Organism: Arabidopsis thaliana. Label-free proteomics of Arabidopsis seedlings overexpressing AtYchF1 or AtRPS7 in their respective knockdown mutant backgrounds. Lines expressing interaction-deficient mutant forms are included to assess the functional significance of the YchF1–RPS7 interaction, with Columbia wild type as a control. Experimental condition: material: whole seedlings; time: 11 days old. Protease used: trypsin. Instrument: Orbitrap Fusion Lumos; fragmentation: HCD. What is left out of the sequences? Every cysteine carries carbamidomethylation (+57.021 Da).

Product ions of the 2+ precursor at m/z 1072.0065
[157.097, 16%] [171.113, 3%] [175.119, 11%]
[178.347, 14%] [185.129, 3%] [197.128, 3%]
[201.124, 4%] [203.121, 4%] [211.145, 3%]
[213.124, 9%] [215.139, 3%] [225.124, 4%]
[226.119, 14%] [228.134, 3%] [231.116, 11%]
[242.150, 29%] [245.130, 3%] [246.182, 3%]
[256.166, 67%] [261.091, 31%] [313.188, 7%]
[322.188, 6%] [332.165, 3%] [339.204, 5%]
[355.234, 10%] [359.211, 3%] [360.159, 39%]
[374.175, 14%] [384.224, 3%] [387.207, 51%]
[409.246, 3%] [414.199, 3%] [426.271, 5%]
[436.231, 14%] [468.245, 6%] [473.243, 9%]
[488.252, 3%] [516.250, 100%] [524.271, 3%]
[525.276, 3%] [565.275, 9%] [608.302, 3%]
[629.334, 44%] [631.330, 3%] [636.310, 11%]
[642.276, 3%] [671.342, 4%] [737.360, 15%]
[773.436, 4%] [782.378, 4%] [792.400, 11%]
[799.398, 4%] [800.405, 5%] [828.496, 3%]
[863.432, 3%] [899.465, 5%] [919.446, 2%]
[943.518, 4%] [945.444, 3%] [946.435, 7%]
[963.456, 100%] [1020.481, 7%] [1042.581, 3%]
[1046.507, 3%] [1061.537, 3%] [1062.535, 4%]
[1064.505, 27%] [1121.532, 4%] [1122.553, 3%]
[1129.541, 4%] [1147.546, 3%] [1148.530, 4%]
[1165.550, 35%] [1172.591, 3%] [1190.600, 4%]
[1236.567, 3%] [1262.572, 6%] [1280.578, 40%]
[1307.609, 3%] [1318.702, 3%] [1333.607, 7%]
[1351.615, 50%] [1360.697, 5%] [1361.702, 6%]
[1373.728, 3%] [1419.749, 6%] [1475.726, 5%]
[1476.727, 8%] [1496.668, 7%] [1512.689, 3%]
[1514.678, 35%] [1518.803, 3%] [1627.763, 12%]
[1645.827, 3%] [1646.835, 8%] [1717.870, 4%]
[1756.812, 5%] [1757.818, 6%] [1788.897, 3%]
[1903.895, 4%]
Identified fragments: 175.119 [y1] | 322.188 [y2] | 436.231 [y3] | 565.275 [y4] | 636.310 [y5] | 737.360 [y6] | 963.456 [y8] | 1064.505 [y9] | 1165.550 [y10] | 1280.578 [y11] | 1351.615 [y12] | 1514.678 [y13] | 1627.763 [y14] | 1756.812 [y15] | 157.097 [b1] | 256.166 [b2] | 387.207 [b3] | 516.250 [b4] | 629.334 [b5] | 792.400 [b6] | 863.432 [b7] | 945.444 [y8-H2O] | 946.435 [y8-NH3] | 1147.546 [y10-H2O] | 1148.530 [y10-NH3] | 1262.572 [y11-H2O] | 1333.607 [y12-H2O] | 1496.668 [y13-H2O] | 359.211 [a3] | 488.252 [a4] | 203.121 [int(VM-CO)] | 231.116 [int(VM)] | 261.091 [int(ME)] | 360.159 [int(VME)] | 374.175 [int(MEL)] | 473.243 [int(VMEL)] | 642.276 [int(PETAEN)] | 1757.818 [y15 13C]
Likeliest peptide: [Carbamyl]-IVMELYADTTPETAENFR
Reliability: 90%
Next best: n/a
Modified residues: carbamylation on the N-terminus; Theoretical neutral mass: 2141.9939 Da; Precursor error: +2.1 ppm; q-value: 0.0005; Protein match: Peptidyl-prolyl cis-trans isomerase CYP19-1 (CYP19-1, Q38900); Residues: 21-38; Observed mass: 2141.998 Da